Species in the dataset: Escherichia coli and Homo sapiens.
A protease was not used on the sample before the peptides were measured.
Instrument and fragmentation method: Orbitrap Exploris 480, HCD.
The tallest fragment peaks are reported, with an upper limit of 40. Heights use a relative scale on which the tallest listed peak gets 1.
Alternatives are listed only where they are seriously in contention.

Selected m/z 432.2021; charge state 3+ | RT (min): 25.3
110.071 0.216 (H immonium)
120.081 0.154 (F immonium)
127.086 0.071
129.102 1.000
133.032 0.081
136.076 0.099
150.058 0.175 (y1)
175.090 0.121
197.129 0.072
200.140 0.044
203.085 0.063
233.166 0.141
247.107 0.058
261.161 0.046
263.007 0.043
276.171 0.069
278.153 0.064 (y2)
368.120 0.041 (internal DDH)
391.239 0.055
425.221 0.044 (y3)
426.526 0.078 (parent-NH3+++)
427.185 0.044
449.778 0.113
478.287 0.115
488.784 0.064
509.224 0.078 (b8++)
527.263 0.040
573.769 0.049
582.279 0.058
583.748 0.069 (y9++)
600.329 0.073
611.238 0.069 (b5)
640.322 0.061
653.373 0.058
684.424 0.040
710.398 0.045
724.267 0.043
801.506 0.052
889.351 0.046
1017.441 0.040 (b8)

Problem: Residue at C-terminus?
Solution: Methionine (M)

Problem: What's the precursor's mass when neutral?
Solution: 1293.584 Da, calculated as (m/z − 1.00728) × 3.

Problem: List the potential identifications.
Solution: KDDHDKMFKM [0.99]

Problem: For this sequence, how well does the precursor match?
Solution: Since the calculated m/z is 432.2021, the error works out to -0.1 ppm.

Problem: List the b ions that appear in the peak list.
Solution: b5 and b8.